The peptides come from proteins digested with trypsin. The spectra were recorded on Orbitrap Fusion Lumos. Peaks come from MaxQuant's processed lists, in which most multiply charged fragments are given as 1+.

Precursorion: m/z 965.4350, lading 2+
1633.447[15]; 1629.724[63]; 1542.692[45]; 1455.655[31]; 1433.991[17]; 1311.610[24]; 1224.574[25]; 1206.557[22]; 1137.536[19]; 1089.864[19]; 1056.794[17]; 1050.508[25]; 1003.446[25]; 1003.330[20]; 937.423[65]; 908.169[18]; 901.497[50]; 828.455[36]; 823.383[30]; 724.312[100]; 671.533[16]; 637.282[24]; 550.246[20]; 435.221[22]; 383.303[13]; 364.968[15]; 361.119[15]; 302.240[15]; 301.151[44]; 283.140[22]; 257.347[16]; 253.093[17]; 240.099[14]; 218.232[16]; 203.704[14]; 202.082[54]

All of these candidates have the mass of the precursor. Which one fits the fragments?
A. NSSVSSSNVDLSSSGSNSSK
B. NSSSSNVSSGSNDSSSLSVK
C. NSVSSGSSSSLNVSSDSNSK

The answer is NSVSSGSSSSLNVSSDSNSK, option C. Matched ions (b and y): 4 for A, 1 for B and 16 for C.

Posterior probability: 0.99
Fragment annotation: {"b(2)": 202.082, "b(3)-H2O": 283.140, "b(3)": 301.151, "y(4)": 435.221, "y(5)": 550.246, "y(6)": 637.282, "y(7)": 724.312, "y(8)": 823.383, "y(9)": 937.423, "y(10)": 1050.508, "y(11)": 1137.536, "b(13)": 1206.557, "y(12)": 1224.574, "y(13)": 1311.610, "y(15)": 1455.655, "y(16)": 1542.692, "y(17)": 1629.724}